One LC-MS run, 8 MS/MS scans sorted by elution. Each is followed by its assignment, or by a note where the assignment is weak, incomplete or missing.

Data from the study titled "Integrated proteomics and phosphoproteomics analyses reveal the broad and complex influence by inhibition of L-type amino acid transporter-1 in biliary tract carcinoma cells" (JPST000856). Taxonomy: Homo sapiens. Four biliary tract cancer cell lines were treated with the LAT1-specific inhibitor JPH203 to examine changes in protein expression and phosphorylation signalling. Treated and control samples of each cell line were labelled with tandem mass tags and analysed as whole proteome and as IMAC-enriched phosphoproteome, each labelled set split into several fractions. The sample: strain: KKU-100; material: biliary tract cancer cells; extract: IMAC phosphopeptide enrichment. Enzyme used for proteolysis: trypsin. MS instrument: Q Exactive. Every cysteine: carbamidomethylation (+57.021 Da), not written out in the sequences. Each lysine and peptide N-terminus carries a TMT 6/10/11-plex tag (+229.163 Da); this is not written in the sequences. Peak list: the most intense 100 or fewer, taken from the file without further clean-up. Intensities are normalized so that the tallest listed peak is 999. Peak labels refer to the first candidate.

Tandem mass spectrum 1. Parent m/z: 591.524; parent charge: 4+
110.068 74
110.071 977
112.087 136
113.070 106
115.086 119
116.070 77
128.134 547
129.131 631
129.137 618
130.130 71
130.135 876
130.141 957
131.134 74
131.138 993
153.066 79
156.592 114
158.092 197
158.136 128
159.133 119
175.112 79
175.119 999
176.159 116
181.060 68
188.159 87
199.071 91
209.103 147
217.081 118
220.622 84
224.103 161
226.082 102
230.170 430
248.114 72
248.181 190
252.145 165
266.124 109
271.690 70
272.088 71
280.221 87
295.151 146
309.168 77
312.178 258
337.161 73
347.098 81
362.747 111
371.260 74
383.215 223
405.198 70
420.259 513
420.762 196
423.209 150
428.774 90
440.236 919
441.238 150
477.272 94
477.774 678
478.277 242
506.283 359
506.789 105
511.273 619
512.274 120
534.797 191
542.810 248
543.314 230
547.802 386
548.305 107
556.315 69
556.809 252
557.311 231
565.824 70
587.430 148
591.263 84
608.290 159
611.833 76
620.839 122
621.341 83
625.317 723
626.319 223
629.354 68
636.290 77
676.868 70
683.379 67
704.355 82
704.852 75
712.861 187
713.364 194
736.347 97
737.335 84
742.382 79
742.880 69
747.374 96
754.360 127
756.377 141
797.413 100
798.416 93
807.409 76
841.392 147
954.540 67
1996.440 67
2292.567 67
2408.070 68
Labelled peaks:
- y1 +R, 175.12
- y2 +H, 312.18
- y2^2+, 156.59
- y3 +A, 383.22
- y4 +G, 440.24
- y4^2+, 220.62
- y5 +A, 511.27
- y6 +N, 625.32
- y7 +E, 754.36
- y8 +S, 841.39
- b1 +K, 587.43
- b2^2+ +H, 362.75
- b3^2+ +D, 420.26
- b4 +D, 954.54
- b4^2+, 477.77
- b5^2+ +G, 506.28
- b6^2+ +T, 556.81
- b7^2+ +Q, 620.84
- y1-NH3, 158.09
- y2-NH3, 295.15
- y4-NH3, 423.21
- y6-NH3, 608.29
- y7-H2O, 736.35
- y7-NH3, 737.34
- b6-H2O^2+, 547.80
- b7-H2O^2+, 611.83
- b9-H3PO4^2+, 712.86
- b10-H3PO4^2+, 756.38
- int SE-H2O, 199.07
- int AH, 209.10
- int SE, 217.08
- int GAH, 266.12
- int AGAH, 337.16
- Imm-H, 110.07
- Imm-R-NH3, 112.09
- whole tag, 230.17
- tag reporter, 128.13
- tag reporter, 129.13
- tag reporter, 129.14
- tag reporter, 130.13
- tag reporter, 130.14
- tag reporter, 130.14
- tag reporter, 131.13
- tag reporter, 131.14
- b3^2+ 13C, 420.76
- y4 13C, 441.24
- b4^2+ 13C, 478.28
- b5^2+ 13C, 506.79
- y5 13C, 512.27
- b6-H2O^2+ 13C, 548.31
- b6^2+ 13C, 557.31
- b7^2+ 13C, 621.34
- y6 13C, 626.32
- b9-H3PO4^2+ 13C, 713.36
Interpretation: KHDDGTQS[Phospho]DSENAGAHR
ID confidence: very likely
Competing matches: KHDDGT[Phospho]QSDSENAGAHR, long shot
PTMs: phosphorylation on S8; Cleavages seen: 15 of 16; Protein match: Centrosomal protein of 170 kDa (CEP170, Q5SW79); Taxon: Homo sapiens; Termini: one end was not made by the enzyme

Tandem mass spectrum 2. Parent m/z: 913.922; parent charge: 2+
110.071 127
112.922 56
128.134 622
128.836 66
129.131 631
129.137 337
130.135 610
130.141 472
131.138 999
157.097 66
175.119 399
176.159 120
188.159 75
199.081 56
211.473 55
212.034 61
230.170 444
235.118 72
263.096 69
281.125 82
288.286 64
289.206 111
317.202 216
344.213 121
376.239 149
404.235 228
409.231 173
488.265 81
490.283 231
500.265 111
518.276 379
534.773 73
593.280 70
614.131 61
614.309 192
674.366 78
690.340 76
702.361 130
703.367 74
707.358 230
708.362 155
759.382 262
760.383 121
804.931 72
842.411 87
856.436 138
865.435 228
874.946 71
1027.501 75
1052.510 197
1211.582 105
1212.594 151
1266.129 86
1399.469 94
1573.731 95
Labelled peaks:
- y1 +R, 175.12
- y3 +PH, 409.23
- y6 +PNS, 707.36
- b1 +S, 317.20
- b2 +S, 404.24
- b3 +N, 518.28
- b5 +PS, 702.36
- b6 +G, 759.38
- b7 +P, 856.44
- y5-NH3, 593.28
- y10-H3PO4, 1027.50
- y12-H3PO4, 1211.58
- b3-H2O, 500.27
- a1, 289.21
- a2, 376.24
- a3, 490.28
- a5, 674.37
- int PH, 235.12
- Imm-H, 110.07
- whole tag, 230.17
- tag reporter, 128.13
- tag reporter, 129.13
- tag reporter, 129.14
- tag reporter, 130.14
- tag reporter, 130.14
- tag reporter, 131.14
- b5 13C, 703.37
- y6 13C, 708.36
- b6 13C, 760.38
- y12-H3PO4 13C, 1212.59
Interpretation: SSNPSGPPS[Phospho]PNSPHR
ID confidence: near certain
PTMs: phosphorylation on S9; Cleavages seen: 9 of 14; Protein match: Serine/threonine-protein kinase MRCK beta (CDC42BPB, Q9Y5S2); Taxon: Homo sapiens; Termini: one end was not made by the enzyme

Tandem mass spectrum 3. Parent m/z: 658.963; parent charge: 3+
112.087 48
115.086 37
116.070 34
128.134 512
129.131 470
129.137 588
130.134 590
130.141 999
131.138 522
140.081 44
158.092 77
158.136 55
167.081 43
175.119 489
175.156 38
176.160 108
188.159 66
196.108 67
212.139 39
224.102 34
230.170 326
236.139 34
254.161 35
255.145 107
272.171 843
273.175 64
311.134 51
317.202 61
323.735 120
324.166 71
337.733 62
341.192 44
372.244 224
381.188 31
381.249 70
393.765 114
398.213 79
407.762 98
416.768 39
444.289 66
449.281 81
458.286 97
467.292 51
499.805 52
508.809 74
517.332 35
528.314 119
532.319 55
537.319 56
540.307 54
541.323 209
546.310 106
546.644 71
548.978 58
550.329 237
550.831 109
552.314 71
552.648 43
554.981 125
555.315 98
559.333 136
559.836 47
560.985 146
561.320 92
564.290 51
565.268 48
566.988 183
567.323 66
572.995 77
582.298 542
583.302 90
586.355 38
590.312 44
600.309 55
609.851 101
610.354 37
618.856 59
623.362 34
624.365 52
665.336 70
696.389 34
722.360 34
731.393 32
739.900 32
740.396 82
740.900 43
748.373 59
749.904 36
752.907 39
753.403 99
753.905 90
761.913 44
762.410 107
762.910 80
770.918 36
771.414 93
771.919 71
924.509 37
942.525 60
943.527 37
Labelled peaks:
- y1 +R, 175.12
- y2 +P, 272.17
- b1 +S, 317.20
- b2^2+ +K, 337.73
- y1-NH3, 158.09
- y2-H2O, 254.16
- y2-NH3, 255.15
- y3-H3PO4, 341.19
- y4-H3PO4, 398.21
- y6-H3PO4, 582.30
- b3-H3PO4^2+, 372.24
- b4-H3PO4^2+, 407.76
- b5-H3PO4^2+, 458.29
- b6-H3PO4^2+, 508.81
- Imm-R-NH3, 112.09
- whole tag, 230.17
- tag reporter, 128.13
- tag reporter, 129.13
- tag reporter, 129.14
- tag reporter, 130.13
- tag reporter, 130.14
- tag reporter, 131.14
- y2 13C, 273.18
- y6-H3PO4 13C, 583.30
Interpretation: SKS[Phospho]ATTT[Phospho]PSGS[Phospho]PR
ID confidence: toss-up
Competing matches: SKSAT[Phospho]TT[Phospho]PSGS[Phospho]PR, long shot; SKSATT[Phospho]T[Phospho]PSGS[Phospho]PR, long shot
Protein match: AP2-associated protein kinase 1 (AAK1, Q2M2I8); Taxon: Homo sapiens

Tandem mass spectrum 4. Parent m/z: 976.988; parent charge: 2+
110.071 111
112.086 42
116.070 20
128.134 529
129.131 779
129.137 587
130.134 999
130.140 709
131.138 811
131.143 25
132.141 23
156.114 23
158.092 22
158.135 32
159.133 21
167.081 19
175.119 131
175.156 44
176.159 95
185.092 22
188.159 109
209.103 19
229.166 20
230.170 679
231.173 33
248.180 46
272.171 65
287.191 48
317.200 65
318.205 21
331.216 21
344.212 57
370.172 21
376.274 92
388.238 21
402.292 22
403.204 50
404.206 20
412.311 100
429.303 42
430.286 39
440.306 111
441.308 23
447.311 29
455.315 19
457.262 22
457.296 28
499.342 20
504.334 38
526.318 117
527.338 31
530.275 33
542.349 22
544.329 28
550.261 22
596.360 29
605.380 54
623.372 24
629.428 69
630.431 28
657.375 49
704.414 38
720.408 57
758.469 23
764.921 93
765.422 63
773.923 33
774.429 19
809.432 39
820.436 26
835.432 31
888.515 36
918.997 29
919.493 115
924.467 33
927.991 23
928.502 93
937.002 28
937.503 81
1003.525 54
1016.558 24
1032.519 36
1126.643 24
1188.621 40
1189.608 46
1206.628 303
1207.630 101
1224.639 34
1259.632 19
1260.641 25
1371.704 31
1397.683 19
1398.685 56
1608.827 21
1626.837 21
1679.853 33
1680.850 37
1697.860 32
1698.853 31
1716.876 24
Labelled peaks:
- y1 +R, 175.12
- y2 +P, 272.17
- y3 +K, 629.43
- y4 +E, 758.47
- y6 +EE, 1016.56
- y9 +GGE, 1259.63
- b2 +PL, 440.31
- b3 +S, 527.34
- y1-NH3, 158.09
- b4-H3PO4, 596.36
- a2, 412.31
- a3, 499.34
- Imm-R-NH3, 112.09
- whole tag, 230.17
- tag reporter, 128.13
- tag reporter, 129.13
- tag reporter, 129.14
- tag reporter, 130.13
- tag reporter, 130.14
- tag reporter, 131.14
- tag reporter, 131.14
- tag reporter 13C, 132.14
- whole tag 13C, 231.17
- b2 13C, 441.31
- y3 13C, 630.43
- y9 13C, 1260.64
Interpretation: PLSS[Phospho]GGEEEEKPR
ID confidence: very likely
PTMs: phosphorylation on S4; Cleavages seen: 8 of 12; Protein match: Cell cycle and apoptosis regulator protein 2 (CCAR2, Q8N163); Taxon: Homo sapiens

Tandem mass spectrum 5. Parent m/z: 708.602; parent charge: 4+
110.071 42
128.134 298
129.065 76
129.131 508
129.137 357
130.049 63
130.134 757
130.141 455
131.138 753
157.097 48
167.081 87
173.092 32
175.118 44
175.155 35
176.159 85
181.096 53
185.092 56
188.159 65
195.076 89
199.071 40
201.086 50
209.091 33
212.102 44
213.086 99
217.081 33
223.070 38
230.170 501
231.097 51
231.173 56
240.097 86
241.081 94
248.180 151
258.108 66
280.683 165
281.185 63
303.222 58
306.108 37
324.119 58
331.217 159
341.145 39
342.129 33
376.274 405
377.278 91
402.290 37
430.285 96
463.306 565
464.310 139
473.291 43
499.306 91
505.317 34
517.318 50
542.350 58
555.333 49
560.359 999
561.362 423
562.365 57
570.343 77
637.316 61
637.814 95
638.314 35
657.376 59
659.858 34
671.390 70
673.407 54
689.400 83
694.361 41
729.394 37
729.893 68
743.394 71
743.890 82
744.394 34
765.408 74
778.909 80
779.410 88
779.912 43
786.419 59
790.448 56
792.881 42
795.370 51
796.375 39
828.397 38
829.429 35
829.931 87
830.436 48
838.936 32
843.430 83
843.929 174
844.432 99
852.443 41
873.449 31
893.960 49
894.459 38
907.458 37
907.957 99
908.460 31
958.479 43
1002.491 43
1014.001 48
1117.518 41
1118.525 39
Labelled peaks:
- y1 +K, 376.27
- y2 +S, 463.31
- y3 +P, 560.36
- y3^2+, 280.68
- y4 +E, 689.40
- y5 +T, 790.45
- b1 +T, 331.22
- b2 +V, 430.29
- b3 +S, 517.32
- y3-H2O, 542.35
- y4-H2O, 671.39
- b3-H2O, 499.31
- b4-H2O, 570.34
- b5-H3PO4, 657.38
- b6-H3PO4, 786.42
- b7-H3PO4, 873.45
- b8-H3PO4, 1002.49
- b9-H3PO4, 1117.52
- b10-H3PO4^2+, 637.32
- b12-H3PO4^2+, 743.39
- b13-H3PO4^2+, 778.91
- b14-H3PO4^2+, 843.43
- b15-H3PO4^2+, 907.46
- a1, 303.22
- a2, 402.29
- int PS-CO, 157.10
- int PS-H2O, 167.08
- int AE-CO, 173.09
- int PS, 185.09
- int ES-H2O, 199.07
- int AE, 201.09
- int ET-H2O, 213.09
- int ES, 217.08
- int ET, 231.10
- int EQ-H2O, 240.10
- int EQ, 258.11
- whole tag, 230.17
- tag reporter, 128.13
- tag reporter, 129.13
- tag reporter, 129.14
- tag reporter, 130.13
- tag reporter, 130.14
- tag reporter, 131.14
- whole tag 13C, 231.17
- y3^2+ 13C, 281.19
- y1 13C, 377.28
- y2 13C, 464.31
- y3 13C, 561.36
- y3 13C2, 562.37
- b10-H3PO4^2+ 13C, 637.81
- b10-H3PO4^2+ 13C2, 638.31
- b12-H3PO4^2+ 13C, 743.89
- b12-H3PO4^2+ 13C2, 744.39
- b13-H3PO4^2+ 13C, 779.41
- b13-H3PO4^2+ 13C2, 779.91
- b14-H3PO4^2+ 13C, 843.93
- b14-H3PO4^2+ 13C2, 844.43
- b15-H3PO4^2+ 13C, 907.96
- b15-H3PO4^2+ 13C2, 908.46
- b9-H3PO4 13C, 1118.53
Interpretation: TVSAS[Phospho]ESEDRLVAEQETEPSK selected as M+1
ID confidence: very likely
Competing matches: TVSASES[Phospho]EDRLVAEQETEPSK selected as M+1, long shot
PTMs: phosphorylation on S5; Cleavages seen: 8 of 20; Protein match: Cell cycle progression protein 1 (CCPG1, Q9ULG6); Taxon: Homo sapiens

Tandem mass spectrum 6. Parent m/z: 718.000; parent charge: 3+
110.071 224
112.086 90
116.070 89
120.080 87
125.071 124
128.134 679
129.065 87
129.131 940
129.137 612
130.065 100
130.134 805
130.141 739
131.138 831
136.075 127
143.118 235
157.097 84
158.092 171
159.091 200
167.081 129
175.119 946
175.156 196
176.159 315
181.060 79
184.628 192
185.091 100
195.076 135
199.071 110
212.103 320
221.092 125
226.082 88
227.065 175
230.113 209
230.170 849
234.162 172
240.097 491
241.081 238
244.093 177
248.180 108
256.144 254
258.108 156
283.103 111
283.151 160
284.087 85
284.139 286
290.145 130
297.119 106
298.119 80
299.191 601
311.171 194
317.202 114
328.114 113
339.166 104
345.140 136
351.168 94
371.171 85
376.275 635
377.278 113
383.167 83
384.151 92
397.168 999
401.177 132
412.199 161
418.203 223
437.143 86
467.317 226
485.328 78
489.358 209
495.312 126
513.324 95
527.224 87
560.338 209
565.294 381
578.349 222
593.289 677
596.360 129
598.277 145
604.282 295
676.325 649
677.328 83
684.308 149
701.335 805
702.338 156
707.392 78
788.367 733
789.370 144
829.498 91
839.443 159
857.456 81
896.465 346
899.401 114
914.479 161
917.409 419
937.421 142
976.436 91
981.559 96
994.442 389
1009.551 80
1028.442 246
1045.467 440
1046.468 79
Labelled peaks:
- y1 +R, 175.12
- y2 +D, 290.15
- y3 +Q, 418.20
- y4 +W, 604.28
- y5 +P, 701.34
- y5^2+, 351.17
- y6 +S, 788.37
- y7 +E, 917.41
- y8 +Q, 1045.47
- b1 +S[Phospho], 397.17
- b3 +PV, 593.29
- b6 +TQD, 937.42
- b7 +G, 994.44
- y1-NH3, 158.09
- y3-NH3, 401.18
- y5-NH3, 684.31
- y7-H2O, 899.40
- y8-NH3, 1028.44
- b3-H3PO4, 495.31
- b4-H3PO4, 596.36
- b4-H2O, 676.33
- b6-H3PO4, 839.44
- b7-H3PO4, 896.47
- b7-H2O, 976.44
- b8-H3PO4, 1009.55
- a3, 565.29
- int SP-CO, 157.10
- int SP-H2O, 167.08
- int SP, 185.09
- int TQ-H2O, 212.10
- int TQ, 230.11
- int QE-H2O, 240.10
- int QD, 244.09
- int PW-CO, 256.14
- int QE, 258.11
- int PW, 284.14
- int TQD, 345.14
- int SPW, 371.17
- int PWQ, 412.20
- int PWQD, 527.22
- int PVTQDG, 598.28
- Imm-R-NH3, 112.09
- Imm-W, 159.09
- whole tag, 230.17
- tag reporter, 128.13
- tag reporter, 129.13
- tag reporter, 129.14
- tag reporter, 130.13
- tag reporter, 130.14
- tag reporter, 131.14
- b4-H2O 13C, 677.33
- y5 13C, 702.34
- y6 13C, 789.37
- y8 13C, 1046.47
Interpretation: S[Phospho]PVTQDGIQESPWQDR
ID confidence: near certain
PTMs: phosphorylation on S1; Cleavages seen: 12 of 15; Protein match: Breast cancer anti-estrogen resistance protein 3 (BCAR3, O75815); Taxon: Homo sapiens; Termini: one end was not made by the enzyme

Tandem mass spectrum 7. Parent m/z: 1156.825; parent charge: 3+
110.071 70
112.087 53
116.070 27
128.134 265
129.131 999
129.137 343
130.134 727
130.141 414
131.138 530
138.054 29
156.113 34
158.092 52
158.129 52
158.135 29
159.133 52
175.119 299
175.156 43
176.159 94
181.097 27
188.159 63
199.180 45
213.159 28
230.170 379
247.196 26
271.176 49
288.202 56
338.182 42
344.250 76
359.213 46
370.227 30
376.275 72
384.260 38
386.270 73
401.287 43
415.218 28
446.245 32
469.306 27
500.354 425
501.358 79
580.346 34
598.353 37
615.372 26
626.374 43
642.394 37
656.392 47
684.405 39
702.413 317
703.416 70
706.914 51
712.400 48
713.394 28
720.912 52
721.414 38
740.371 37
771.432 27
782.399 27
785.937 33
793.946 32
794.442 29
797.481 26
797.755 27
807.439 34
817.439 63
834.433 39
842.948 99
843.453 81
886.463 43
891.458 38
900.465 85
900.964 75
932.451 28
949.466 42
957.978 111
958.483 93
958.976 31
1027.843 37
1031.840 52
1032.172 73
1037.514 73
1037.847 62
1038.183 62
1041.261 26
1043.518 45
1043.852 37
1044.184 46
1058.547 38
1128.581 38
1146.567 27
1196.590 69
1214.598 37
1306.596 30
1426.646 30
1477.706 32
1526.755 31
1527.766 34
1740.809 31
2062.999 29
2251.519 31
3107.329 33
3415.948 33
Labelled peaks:
- y1 +R, 175.12
- y2 +I, 288.20
- y3 +L, 401.29
- y4 +V, 500.35
- y6 +SD, 702.41
- y7 +D, 817.44
- b1 +R, 386.27
- b11^2+, 932.45
- y1-NH3, 158.09
- y2-NH3, 271.18
- y3-NH3, 384.26
- y5-NH3, 598.35
- y6-H2O, 684.41
- y8-H3PO4, 886.46
- y10-H3PO4, 1058.55
- b2-CH4SO, 469.31
- int SDVL, 415.22
- Imm-R-NH3, 112.09
- whole tag, 230.17
- tag reporter, 128.13
- tag reporter, 129.13
- tag reporter, 129.14
- tag reporter, 130.13
- tag reporter, 130.14
- tag reporter, 131.14
- y4 13C, 501.36
- y6 13C, 703.42
Interpretation: RM[Oxidation]ENLKEEEDDDS[Phospho]S[Phospho]TAS[Phospho]DSDVLIR
ID confidence: likely
Competing matches: RM[Oxidation]ENLKEEEDDDS[Phospho]S[Phospho]T[Phospho]ASDSDVLIR, long shot
Protein match: Transmembrane protein 104 (TMEM104, Q8NE00); Taxon: Homo sapiens

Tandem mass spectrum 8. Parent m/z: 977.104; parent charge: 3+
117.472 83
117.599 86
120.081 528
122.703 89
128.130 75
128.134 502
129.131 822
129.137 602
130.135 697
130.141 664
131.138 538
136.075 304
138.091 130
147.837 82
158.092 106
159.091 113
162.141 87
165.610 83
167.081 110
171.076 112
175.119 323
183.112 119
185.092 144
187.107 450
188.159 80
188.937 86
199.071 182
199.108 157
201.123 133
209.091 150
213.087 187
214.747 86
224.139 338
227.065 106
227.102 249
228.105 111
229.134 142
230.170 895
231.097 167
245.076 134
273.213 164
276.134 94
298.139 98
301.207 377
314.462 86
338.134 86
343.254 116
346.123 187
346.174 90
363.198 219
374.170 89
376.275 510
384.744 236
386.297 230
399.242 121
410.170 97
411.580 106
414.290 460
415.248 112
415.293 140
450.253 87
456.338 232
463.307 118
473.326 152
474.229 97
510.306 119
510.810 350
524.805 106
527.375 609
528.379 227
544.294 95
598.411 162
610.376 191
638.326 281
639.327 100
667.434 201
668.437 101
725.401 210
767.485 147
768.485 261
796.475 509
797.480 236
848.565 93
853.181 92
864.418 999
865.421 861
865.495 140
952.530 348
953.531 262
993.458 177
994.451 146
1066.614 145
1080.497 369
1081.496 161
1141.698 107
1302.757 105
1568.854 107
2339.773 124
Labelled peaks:
- y1 +R, 175.12
- y3 +ST, 363.20
- y5 +FQ, 638.33
- y7 +PE, 864.42
- y8 +E, 993.46
- y9 +S, 1080.50
- b1 +A, 301.21
- b2 +I, 414.29
- b3 +L, 527.38
- b4 +A, 598.41
- y1-NH3, 158.09
- y3-NH3, 346.17
- y4-NH3, 474.23
- b5-H3PO4, 667.43
- b6-H3PO4, 796.48
- a1, 273.21
- a2, 386.30
- int TED, 346.12
- int PEF, 374.17
- Imm-F, 120.08
- whole tag, 230.17
- tag reporter, 128.13
- tag reporter, 128.13
- tag reporter, 129.13
- tag reporter, 129.14
- tag reporter, 130.14
- tag reporter, 130.14
- tag reporter, 131.14
- b2 13C, 415.29
- b3 13C, 528.38
- y5 13C, 639.33
- b5-H3PO4 13C, 668.44
- b6-H3PO4 13C, 797.48
- y7 13C, 865.42
- y9 13C, 1081.50
Interpretation: AILAS[Phospho]ESS[Phospho]IETEDLSEPEFQSTR selected as M+1
ID confidence: toss-up
Competing matches: AILAS[Phospho]ES[Phospho]SIETEDLSEPEFQSTR selected as M+1, long shot; AILAS[Phospho]ESSIET[Phospho]EDLSEPEFQSTR selected as M+1, long shot; AILASES[Phospho]S[Phospho]IETEDLSEPEFQSTR selected as M+1, long shot
Protein match: KICSTOR complex protein SZT2 (SZT2, Q5T011); Taxon: Homo sapiens